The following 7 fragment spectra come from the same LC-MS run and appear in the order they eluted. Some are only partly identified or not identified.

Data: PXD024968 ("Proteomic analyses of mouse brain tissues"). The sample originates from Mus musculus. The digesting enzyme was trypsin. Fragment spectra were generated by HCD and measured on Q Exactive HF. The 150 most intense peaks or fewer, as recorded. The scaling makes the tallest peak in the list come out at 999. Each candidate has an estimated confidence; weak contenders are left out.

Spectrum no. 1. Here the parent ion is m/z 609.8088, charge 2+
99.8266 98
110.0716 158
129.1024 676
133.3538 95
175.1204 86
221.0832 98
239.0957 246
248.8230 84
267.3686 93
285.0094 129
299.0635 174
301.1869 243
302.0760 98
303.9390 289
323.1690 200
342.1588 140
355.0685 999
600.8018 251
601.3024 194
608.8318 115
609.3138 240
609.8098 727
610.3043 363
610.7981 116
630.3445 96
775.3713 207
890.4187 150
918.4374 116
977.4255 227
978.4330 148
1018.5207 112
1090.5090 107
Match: KLSDHSVEPGK plus a sodium ion in place of a proton (+21.982 Da), site not determined [low]
Marked peaks: 301.1869 [y3] | 775.3713 [y7] | 977.4255 [y9] | 1090.5090 [y10] | 918.4374 [b8] | 129.1024 [y1-H2O] | 600.8018 [precursor-H2O++] | 609.8098 [precursor++] | 110.0716 [H immonium] | 601.3024 [precursor-H2O++ 13C] | 978.4330 [y9 13C]

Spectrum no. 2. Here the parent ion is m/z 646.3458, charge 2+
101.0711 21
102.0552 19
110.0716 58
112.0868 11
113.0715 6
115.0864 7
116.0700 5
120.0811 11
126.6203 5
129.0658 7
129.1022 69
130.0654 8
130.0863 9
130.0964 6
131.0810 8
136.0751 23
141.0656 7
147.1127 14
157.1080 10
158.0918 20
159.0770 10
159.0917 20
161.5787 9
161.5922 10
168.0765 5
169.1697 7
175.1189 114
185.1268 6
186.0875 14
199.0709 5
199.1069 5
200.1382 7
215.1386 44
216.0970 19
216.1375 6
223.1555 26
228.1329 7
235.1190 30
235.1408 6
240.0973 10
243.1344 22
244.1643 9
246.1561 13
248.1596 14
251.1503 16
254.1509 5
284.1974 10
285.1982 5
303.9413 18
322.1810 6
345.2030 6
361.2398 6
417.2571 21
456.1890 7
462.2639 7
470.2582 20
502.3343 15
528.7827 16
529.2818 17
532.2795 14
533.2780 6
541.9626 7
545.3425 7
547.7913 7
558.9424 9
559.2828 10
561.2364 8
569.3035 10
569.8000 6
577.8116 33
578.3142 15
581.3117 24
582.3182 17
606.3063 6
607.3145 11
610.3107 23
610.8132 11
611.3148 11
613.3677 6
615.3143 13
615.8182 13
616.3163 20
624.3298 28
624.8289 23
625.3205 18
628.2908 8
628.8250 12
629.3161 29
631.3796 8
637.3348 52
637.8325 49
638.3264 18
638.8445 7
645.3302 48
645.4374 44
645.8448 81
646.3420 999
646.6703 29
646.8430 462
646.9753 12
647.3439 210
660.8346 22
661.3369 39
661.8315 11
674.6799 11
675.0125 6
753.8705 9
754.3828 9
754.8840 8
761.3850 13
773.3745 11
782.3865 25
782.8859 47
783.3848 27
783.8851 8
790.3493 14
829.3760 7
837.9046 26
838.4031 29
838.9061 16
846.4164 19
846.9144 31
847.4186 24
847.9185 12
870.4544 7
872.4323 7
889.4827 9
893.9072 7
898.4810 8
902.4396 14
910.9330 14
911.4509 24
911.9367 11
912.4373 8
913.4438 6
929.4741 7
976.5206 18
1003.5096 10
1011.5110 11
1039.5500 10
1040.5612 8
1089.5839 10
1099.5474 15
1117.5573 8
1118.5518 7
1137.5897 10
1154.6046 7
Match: HPKFEEILTR + a sodium ion in place of a proton (+21.982 Da) (site open) [fairly high]
Marked peaks: 175.1189 [y1] | 502.3343 [y4] | 631.3796 [y5] | 782.3865 [y6] | 929.4741 [y7] | 529.2818 [y8++] | 1154.6046 [y9] | 577.8116 [y9++] | 235.1190 [b2] | 790.3493 [b6] | 1117.5573 [b9] | 559.2828 [b9++] | 157.1080 [y1-H2O] | 158.0918 [y1-NH3] | 613.3677 [y5-H2O] | 911.4509 [y7-H2O] | 1039.5500 [y8-H2O] | 1137.5897 [y9-NH3] | 569.3035 [y9-NH3++] | 345.2030 [b3-H2O] | 1099.5474 [b9-H2O] | 637.3348 [precursor-H2O++] | 646.3420 [precursor++] | 102.0552 [E immonium] | 110.0716 [H immonium] | 112.0868 [R-NH3 immonium] | 120.0811 [F immonium] | 569.8000 [y9-NH3++ 13C] | 578.3142 [y9++ 13C] | 637.8325 [precursor-H2O++ 13C] | 646.8430 [precursor++ 13C] | 647.3439 [precursor++ 13C2] | 1040.5612 [y8-H2O 13C] | 1118.5518 [b9 13C]

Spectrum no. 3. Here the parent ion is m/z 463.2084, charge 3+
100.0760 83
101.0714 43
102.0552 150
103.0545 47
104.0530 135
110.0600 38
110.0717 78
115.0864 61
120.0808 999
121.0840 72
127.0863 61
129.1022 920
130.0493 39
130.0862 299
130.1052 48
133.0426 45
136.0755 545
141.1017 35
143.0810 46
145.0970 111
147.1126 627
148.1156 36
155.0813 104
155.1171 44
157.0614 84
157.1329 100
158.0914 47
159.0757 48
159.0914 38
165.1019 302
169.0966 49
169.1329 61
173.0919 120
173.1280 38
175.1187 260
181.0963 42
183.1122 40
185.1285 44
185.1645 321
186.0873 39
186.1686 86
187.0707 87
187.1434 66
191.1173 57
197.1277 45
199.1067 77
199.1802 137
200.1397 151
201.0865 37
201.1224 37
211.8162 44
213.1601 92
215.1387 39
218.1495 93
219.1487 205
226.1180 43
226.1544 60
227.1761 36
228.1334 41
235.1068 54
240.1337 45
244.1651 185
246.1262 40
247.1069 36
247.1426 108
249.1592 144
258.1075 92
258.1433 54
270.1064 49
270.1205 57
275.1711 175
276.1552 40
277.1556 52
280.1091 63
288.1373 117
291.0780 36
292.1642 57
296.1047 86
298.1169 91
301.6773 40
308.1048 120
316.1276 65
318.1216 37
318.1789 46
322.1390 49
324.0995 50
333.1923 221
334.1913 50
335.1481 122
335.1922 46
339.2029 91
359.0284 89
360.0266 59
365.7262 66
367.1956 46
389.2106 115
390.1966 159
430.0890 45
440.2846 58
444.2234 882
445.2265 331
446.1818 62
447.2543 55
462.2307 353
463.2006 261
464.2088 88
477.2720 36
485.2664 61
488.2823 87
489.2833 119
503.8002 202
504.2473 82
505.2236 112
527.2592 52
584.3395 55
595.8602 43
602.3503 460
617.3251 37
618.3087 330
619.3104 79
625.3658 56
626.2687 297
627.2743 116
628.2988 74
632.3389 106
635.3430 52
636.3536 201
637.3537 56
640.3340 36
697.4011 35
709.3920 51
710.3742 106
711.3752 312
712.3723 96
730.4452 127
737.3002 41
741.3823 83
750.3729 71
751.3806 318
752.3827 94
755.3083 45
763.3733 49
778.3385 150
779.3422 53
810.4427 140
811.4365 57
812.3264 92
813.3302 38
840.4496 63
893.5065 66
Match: FVAADAGEYQC[+57.0215]R via the M+1 peak [fairly high]
PTMs: carbamidomethylation on C11
Intensity explained: 21%
Bond coverage: 9 of 11
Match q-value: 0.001
Marked peaks: 175.1187 [y1] | 335.1481 [y2] | 626.2687 [y4] | 755.3083 [y5] | 812.3264 [y6] | 247.1426 [b2] | 318.1789 [b3] | 389.2106 [b4] | 504.2473 [b5] | 158.0914 [y1-NH3] | 318.1216 [y2-NH3] | 446.1818 [y3-NH3] | 737.3002 [y5-H2O] | 219.1487 [a2] | 258.1075 [internal-AAD] | 101.0714 [Q immonium] | 102.0552 [E immonium] | 120.0808 [F immonium] | 133.0426 [C(cam) immonium] | 136.0755 [Y immonium] | 121.0840 [F immonium 13C] | 627.2743 [y4 13C] | 813.3302 [y6 13C]

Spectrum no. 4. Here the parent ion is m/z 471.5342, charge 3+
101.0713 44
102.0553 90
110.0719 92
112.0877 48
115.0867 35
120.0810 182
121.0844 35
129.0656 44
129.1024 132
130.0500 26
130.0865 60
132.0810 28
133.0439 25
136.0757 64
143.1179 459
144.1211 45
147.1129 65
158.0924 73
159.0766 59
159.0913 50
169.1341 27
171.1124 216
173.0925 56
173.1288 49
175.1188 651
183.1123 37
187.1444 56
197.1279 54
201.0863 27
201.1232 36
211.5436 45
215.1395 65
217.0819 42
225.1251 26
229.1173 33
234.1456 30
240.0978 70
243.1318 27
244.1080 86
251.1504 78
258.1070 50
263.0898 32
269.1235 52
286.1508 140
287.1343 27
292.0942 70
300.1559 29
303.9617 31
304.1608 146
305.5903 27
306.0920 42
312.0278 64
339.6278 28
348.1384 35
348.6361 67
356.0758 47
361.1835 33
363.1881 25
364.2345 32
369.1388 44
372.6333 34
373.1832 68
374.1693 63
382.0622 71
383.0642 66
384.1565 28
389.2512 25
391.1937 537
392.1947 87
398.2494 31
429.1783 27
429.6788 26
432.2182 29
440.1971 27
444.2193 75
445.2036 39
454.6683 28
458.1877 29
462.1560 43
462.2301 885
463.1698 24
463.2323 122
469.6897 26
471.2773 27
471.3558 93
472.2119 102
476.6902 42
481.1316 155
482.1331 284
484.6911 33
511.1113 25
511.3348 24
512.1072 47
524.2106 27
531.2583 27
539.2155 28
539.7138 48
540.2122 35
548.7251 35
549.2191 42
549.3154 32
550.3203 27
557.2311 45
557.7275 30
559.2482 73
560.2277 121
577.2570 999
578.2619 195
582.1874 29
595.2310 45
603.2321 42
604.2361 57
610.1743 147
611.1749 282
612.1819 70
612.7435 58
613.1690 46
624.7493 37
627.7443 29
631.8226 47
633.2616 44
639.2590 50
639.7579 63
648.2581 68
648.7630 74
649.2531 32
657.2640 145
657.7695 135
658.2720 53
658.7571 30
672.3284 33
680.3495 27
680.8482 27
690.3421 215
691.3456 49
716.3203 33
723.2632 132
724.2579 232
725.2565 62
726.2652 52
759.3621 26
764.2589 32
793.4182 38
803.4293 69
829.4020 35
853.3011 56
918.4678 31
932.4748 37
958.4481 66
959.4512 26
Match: VAEQELLDASER and an iron(III) ion in place of three protons (+52.911 Da), position not fixed by the fragments [fairly high]
Marked peaks: 175.1188 [y1] | 304.1608 [y2] | 391.1937 [y3] | 462.2301 [y4] | 577.2570 [y5] | 690.3421 [y6] | 803.4293 [y7] | 932.4748 [y8] | 657.2640 [y11++] | 171.1124 [b2] | 481.1316 [b4] | 610.1743 [b5] | 723.2632 [b6] | 158.0924 [y1-NH3] | 286.1508 [y2-H2O] | 287.1343 [y2-NH3] | 373.1832 [y3-H2O] | 374.1693 [y3-NH3] | 444.2193 [y4-H2O] | 445.2036 [y4-NH3] | 559.2482 [y5-H2O] | 560.2277 [y5-NH3] | 672.3284 [y6-H2O] | 612.7435 [y10-H2O++] | 648.2581 [y11-H2O++] | 143.1179 [a2] | 159.0766 [internal-AS] | 201.1232 [internal-LD-CO] | 215.1395 [internal-EL-CO] | 217.0819 [internal-SE] | 225.1251 [internal-EL-H2O] | 229.1173 [internal-LD] | 240.0978 [internal-QE-H2O] | 243.1318 [internal-EL] | 258.1070 [internal-QE] | 300.1559 [internal-LDA] | 101.0713 [Q immonium] | 102.0553 [E immonium] | 112.0877 [R-NH3 immonium] | 144.1211 [a2 13C] | 392.1947 [y3 13C] | 463.2323 [y4 13C] | 578.2619 [y5 13C] | 648.7630 [y11-H2O++ 13C] | 657.7695 [y11++ 13C] | 658.2720 [y11++ 13C2] | 691.3456 [y6 13C]

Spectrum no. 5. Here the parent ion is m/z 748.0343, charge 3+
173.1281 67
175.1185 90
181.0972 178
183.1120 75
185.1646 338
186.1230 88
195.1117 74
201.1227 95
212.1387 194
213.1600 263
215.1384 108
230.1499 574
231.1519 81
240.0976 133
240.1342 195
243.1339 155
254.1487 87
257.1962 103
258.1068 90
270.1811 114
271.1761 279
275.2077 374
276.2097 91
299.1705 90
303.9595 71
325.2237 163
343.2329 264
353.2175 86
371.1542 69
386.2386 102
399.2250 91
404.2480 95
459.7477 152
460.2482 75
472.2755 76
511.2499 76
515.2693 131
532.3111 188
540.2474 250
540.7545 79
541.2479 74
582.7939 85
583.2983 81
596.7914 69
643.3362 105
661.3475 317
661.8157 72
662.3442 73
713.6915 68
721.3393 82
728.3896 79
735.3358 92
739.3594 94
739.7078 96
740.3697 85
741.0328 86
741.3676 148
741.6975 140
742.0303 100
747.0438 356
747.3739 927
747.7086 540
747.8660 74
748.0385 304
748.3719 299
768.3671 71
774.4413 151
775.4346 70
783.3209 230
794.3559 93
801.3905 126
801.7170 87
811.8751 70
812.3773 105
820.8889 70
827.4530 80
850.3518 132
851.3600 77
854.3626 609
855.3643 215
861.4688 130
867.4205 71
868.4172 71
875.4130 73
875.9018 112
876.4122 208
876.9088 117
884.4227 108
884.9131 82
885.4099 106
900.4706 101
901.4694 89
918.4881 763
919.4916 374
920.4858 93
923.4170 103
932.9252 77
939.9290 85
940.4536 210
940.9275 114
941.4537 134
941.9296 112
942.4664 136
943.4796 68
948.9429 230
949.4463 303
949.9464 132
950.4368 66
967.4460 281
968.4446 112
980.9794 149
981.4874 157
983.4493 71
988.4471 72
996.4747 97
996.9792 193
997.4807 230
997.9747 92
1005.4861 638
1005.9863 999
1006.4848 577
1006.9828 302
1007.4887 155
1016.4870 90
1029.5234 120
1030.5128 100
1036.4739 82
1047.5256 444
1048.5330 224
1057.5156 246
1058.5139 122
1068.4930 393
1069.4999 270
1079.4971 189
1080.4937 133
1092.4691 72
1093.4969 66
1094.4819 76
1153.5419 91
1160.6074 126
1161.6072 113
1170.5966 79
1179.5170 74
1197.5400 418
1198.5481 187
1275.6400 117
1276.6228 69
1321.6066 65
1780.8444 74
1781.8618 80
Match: no confident match

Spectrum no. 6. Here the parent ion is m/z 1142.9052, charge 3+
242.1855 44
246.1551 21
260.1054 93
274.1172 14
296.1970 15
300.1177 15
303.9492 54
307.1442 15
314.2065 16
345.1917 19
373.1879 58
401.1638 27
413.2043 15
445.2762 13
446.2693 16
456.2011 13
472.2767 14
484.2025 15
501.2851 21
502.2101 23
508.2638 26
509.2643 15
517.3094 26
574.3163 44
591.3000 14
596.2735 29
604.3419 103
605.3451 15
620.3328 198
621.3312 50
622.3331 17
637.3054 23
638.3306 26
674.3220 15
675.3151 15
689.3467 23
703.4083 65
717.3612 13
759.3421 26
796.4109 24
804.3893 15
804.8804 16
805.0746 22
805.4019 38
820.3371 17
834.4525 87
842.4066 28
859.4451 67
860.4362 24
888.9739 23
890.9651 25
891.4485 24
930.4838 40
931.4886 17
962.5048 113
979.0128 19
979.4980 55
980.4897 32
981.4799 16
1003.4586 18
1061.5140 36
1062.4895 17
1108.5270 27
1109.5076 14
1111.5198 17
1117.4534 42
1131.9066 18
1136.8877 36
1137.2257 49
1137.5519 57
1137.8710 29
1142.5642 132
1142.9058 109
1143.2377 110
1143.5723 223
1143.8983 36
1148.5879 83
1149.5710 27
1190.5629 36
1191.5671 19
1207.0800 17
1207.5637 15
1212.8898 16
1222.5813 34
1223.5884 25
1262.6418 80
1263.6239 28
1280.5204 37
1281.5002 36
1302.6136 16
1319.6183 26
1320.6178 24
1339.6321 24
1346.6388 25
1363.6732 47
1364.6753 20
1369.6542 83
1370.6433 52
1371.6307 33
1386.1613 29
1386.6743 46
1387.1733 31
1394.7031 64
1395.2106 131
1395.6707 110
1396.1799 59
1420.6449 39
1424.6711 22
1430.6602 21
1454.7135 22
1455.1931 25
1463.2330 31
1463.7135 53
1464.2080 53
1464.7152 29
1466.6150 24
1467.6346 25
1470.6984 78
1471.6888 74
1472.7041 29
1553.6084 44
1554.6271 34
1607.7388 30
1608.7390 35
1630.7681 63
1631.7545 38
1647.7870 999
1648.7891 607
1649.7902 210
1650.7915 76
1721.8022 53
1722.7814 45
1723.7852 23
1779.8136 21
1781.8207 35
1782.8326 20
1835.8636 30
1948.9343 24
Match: C[+57.0215]VIKHPNGTQETILLN[+0.9840]HTFNETQIEWFR [fairly high]
PTMs: carbamidomethylation on C1 and deamidation on N16
Intensity explained: 25%
Bond coverage: 16 of 27
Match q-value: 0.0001
Marked peaks: 508.2638 [y3] | 637.3054 [y4] | 979.4980 [y7] | 1108.5270 [y8] | 1222.5813 [y9] | 1369.6542 [y10] | 1470.6984 [y11] | 1607.7388 [y12] | 804.3893 [y12++] | 1722.7814 [y13] | 1835.8636 [y14] | 1948.9343 [y15] | 1346.6388 [y22++] | 1463.7135 [y24++] | 260.1054 [b2] | 373.1879 [b3] | 501.2851 [b4] | 638.3306 [b5] | 796.4109 [b14++] | 979.0128 [b17++] | 1395.6707 [b24++] | 860.4362 [y6-H2O] | 1386.1613 [y23-H2O++] | 1454.7135 [y24-H2O++] | 1455.1931 [y24-NH3++] | 620.3328 [b5-H2O] | 674.3220 [b12-H2O++] | 345.1917 [a3] | 1136.8877 [precursor-H2O+++] | 509.2643 [y3 13C] | 621.3312 [b5-H2O 13C] | 622.3331 [b5-H2O 13C2] | 1137.2257 [precursor-H2O+++ 13C] | 1137.5519 [precursor-H2O+++ 13C2] | 1223.5884 [y9 13C] | 1386.6743 [y23-H2O++ 13C] | 1387.1733 [y23-H2O++ 13C2] | 1396.1799 [b24++ 13C] | 1464.2080 [y24++ 13C] | 1464.7152 [y24++ 13C2] | 1608.7390 [y12 13C] | 1723.7852 [y13 13C]

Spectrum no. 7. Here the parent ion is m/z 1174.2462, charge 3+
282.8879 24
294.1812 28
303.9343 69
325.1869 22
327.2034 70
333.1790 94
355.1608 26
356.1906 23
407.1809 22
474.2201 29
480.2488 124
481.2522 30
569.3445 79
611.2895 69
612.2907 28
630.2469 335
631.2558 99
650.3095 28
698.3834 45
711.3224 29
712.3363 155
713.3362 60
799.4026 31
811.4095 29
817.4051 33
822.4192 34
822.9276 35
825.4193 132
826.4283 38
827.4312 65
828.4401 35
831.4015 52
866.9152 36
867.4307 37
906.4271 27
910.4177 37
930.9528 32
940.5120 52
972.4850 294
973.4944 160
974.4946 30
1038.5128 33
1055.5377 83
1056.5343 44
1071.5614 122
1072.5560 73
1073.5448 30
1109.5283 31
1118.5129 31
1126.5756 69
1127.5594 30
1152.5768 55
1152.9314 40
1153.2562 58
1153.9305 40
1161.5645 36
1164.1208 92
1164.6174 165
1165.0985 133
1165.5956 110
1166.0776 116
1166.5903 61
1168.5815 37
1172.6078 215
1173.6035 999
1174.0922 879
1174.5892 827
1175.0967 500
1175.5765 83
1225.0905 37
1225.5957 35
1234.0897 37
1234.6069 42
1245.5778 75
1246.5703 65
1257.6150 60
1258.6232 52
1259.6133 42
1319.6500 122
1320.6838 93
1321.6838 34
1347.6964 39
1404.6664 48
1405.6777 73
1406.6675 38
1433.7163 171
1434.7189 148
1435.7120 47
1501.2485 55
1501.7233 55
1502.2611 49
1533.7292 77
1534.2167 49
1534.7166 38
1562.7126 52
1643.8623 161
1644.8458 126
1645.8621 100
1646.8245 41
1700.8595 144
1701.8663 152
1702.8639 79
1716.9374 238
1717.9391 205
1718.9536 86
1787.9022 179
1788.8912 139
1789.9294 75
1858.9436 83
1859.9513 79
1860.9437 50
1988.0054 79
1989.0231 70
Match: LNVKNEELDAMM[+15.9949]KEASGPINFTVFLTMFGEK via the M+1 peak [fairly high]; LNVKNEELDAM[+15.9949]MKEASGPINFTVFLTMFGEK via the M+1 peak [very low]
PTMs: oxidation on M12
Intensity explained: 50%
Bond coverage: 25 of 30
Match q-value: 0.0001
Marked peaks, assuming the first: 333.1790 [y3] | 480.2488 [y4] | 611.2895 [y5] | 712.3363 [y6] | 825.4193 [y7] | 972.4850 [y8] | 1071.5614 [y9] | 1172.6078 [y10] | 1319.6500 [y11] | 1433.7163 [y12] | 1643.8623 [y14] | 822.4192 [y14++] | 1700.8595 [y15] | 1787.9022 [y16] | 1858.9436 [y17] | 1988.0054 [y18] | 1646.8245 [y29++] | 327.2034 [b3] | 569.3445 [b5] | 698.3834 [b6] | 827.4312 [b7] | 940.5120 [b8] | 1055.5377 [b9] | 1126.5756 [b10] | 1257.6150 [b11] | 1404.6664 [b12] | 831.4015 [b14++] | 866.9152 [b15++] | 910.4177 [b16++] | 1225.0905 [b22++] | 1038.5128 [b9-NH3] | 1109.5283 [b10-NH3] | 1166.0776 [b21-NH3++] | 1152.5768 [precursor-CH4SO+++] | 325.1869 [internal-PIN] | 407.1809 [internal-MM[+15.9949]K] | 481.2522 [y4 13C] | 612.2907 [y5 13C] | 713.3362 [y6 13C] | 822.9276 [y14++ 13C] | 826.4283 [y7 13C] | 828.4401 [b7 13C] | 973.4944 [y8 13C] | 974.4946 [y8 13C2] | 1056.5343 [b9 13C] | 1072.5560 [y9 13C] | 1173.6035 [y10 13C] | 1225.5957 [b22++ 13C] | 1258.6232 [b11 13C] | 1405.6777 [b12 13C] | 1434.7189 [y12 13C] | 1435.7120 [y12 13C2] | 1701.8663 [y15 13C] | 1702.8639 [y15 13C2] | 1788.8912 [y16 13C] | 1859.9513 [y17 13C] | 1860.9437 [y17 13C2] | 1989.0231 [y18 13C]